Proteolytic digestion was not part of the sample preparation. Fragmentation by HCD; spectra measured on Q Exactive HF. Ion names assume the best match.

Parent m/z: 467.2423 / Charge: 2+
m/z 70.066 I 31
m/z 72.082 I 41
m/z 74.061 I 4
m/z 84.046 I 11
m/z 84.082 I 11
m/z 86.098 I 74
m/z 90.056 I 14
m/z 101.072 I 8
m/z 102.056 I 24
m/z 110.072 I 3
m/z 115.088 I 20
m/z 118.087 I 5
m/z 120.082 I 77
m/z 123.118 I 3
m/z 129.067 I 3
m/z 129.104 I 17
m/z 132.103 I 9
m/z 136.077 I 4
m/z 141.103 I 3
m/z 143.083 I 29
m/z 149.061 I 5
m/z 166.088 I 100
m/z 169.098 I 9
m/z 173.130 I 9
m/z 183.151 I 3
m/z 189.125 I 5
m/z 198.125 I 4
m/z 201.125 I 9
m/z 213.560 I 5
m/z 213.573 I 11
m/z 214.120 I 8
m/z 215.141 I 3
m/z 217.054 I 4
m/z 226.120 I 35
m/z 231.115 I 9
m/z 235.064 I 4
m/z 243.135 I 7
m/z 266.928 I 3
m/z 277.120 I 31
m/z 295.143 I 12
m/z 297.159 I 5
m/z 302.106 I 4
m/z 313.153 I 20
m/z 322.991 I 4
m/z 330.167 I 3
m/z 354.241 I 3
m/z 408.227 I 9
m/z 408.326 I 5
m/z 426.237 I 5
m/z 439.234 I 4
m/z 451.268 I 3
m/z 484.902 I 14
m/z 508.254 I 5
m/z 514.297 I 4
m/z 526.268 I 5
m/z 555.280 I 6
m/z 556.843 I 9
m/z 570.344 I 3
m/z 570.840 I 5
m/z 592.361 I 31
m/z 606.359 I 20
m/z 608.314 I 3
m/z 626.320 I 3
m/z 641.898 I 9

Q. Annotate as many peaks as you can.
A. 166.088 (y1); 143.083 (b2); 214.120 (b3); 439.234 (b5); 526.268 (b6); 277.120 (y2-H2O); 508.254 (b6-H2O); 115.088 (a2); 141.103 (AP-CO internal); 169.098 (AP internal); 173.130 (SL-CO internal); 198.125 (PQ-CO internal); 201.125 (SL internal); 215.141 (LE-CO internal); 226.120 (PQ internal); 243.135 (LE internal); 295.143 (PQS-H2O internal); 297.159 (APQ internal); 313.153 (PQS internal); 330.167 (SLE internal); 426.237 (PQSL internal); 555.280 (PQSLE internal); 70.066 (immonium P); 84.046 (immonium E-H2O); 86.098 (immonium L/I); 101.072 (immonium Q); 102.056 (immonium E); 120.082 (immonium F)

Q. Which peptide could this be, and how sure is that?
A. AAAPQSLEF
Match confidence: very strong, 99%
Alternative assignments: n/a

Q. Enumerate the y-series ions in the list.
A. y1.

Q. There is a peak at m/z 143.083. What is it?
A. It is b2 at m/z 143.083: the first 2 residues (AA), charge 1+.

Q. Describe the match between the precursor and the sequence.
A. The m/z calculates to 467.2374, so the error is +10.4 ppm.